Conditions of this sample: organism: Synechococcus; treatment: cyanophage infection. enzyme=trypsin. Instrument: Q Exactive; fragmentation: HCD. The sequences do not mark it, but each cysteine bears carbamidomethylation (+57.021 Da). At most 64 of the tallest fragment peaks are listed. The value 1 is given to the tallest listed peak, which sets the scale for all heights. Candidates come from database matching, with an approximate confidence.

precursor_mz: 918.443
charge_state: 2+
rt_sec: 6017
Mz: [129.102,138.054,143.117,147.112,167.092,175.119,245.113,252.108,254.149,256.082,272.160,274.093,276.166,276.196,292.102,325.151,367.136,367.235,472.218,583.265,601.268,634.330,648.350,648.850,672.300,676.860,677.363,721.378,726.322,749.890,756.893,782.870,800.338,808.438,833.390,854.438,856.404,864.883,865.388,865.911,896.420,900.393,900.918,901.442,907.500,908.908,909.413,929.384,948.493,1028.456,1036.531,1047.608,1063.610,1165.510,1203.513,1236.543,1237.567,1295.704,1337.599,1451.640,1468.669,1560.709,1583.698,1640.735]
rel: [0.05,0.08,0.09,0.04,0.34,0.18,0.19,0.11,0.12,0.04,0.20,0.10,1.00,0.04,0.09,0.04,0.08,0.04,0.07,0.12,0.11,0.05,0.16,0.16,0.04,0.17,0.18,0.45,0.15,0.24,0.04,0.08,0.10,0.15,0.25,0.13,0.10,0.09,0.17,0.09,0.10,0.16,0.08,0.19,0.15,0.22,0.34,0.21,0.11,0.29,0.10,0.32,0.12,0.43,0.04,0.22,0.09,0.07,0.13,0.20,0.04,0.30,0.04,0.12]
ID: unassigned
Observed mass: 1834.871 Da